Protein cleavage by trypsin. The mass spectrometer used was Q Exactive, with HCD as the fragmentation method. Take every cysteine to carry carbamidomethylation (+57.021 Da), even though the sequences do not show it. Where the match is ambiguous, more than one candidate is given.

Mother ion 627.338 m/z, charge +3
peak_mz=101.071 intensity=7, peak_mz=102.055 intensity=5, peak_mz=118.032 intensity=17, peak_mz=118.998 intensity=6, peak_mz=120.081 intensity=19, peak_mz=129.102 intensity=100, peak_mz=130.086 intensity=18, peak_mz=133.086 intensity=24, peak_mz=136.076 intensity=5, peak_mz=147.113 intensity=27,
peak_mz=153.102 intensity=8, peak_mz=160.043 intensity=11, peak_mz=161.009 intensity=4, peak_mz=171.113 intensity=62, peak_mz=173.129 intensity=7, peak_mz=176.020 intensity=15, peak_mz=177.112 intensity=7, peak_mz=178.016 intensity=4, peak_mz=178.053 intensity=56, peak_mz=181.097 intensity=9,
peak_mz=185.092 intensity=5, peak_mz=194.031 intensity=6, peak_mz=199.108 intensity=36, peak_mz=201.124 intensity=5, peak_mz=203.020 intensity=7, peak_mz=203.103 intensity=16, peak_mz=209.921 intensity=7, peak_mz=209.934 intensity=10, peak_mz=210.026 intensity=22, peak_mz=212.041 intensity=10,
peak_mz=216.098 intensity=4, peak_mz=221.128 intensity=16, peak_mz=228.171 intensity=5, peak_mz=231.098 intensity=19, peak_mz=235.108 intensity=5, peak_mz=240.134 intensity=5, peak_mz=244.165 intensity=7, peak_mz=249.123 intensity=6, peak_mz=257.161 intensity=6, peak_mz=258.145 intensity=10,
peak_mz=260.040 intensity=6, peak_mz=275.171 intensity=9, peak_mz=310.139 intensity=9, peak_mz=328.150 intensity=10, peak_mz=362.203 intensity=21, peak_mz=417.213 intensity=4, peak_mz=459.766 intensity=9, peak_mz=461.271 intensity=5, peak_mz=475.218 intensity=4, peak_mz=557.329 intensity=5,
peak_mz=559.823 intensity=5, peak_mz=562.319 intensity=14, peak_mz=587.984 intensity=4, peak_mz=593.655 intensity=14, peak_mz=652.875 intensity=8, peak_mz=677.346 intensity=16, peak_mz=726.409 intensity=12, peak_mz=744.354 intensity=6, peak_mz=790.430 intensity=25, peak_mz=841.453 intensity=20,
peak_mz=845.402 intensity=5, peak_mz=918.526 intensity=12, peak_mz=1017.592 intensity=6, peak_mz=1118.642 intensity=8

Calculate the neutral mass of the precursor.
1878.992 Da, obtained as 3 × (m/z − 1.00728).

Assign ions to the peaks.
101.07 = imm. Q, 102.06 = imm. E, 120.08 = imm. F, 129.10 = y1-H2O, 130.09 = y1-NH3, 147.11 = y1, 171.11 = a2, 173.13 = VT-CO internal, 181.10 = b2-H2O, 199.11 = b2, 201.12 = VT internal, 203.10 = TE-CO internal, 216.10 = SQ internal, 228.17 = VK internal, 231.10 = TE internal, 235.11 = FS internal, 257.16 = y2-H2O, 258.15 = y2-NH3, 275.17 = y2, 310.14 = PTE-H2O internal, 328.15 = PTE internal, 362.20 = y3, 459.77 = y8++, 461.27 = y4, 475.22 = PTEF internal, 559.82 = y10++, 562.32 = y5, 593.66 = y16+++, 652.88 = y12++, 677.35 = y6, 726.41 = y13++, 744.35 = b7-H2O, 790.43 = y7, 841.45 = y15++, 845.40 = b8-H2O, 918.53 = y8, 1017.59 = y9, 1118.64 = y10

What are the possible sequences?
TPTEFSVTVKLDTVSQK, 0.98